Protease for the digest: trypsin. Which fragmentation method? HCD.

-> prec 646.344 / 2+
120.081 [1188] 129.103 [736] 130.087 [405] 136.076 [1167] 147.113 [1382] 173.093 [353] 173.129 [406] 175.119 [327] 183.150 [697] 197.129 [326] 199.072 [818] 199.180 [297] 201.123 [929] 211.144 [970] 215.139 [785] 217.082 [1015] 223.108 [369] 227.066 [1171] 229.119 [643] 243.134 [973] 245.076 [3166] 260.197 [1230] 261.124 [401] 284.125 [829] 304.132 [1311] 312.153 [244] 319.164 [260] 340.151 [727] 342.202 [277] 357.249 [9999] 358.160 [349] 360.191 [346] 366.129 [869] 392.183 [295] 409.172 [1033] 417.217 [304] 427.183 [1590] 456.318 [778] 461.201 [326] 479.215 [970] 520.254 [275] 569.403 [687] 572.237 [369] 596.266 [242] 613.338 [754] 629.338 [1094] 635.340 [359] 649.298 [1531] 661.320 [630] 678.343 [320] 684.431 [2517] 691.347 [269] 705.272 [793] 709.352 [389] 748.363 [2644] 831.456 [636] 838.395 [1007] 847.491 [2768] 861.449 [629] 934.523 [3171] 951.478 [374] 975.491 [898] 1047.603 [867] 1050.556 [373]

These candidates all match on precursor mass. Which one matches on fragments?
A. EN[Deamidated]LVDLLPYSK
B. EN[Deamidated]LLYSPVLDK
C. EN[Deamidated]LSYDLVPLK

Best fit: C

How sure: high
Peak identities: 129.103 (y1-H2O) | 130.087 (y1-NH3) | 136.076 (immonium Y) | 147.113 (y1) | 173.129 (internal LS-CO) | 183.150 (internal PL-CO) | 197.129 (internal VP) | 201.123 (internal LS) | 211.144 (internal PL) | 217.082 (a2) | 227.066 (b2-H2O) | 229.119 (internal N[Deamidated]L) | 245.076 (b2) | 260.197 (y2) | 340.151 (b3-H2O) | 357.249 (y3) | 358.160 (b3) | 366.129 (internal SYD) | 392.183 (internal YDL) | 427.183 (b4-H2O) | 456.318 (y4) | 479.215 (internal N[Deamidated]LSY) | 569.403 (y5) | 684.431 (y6) | 705.272 (b6-H2O) | 847.491 (y7) | 934.523 (y8) | 1047.603 (y9)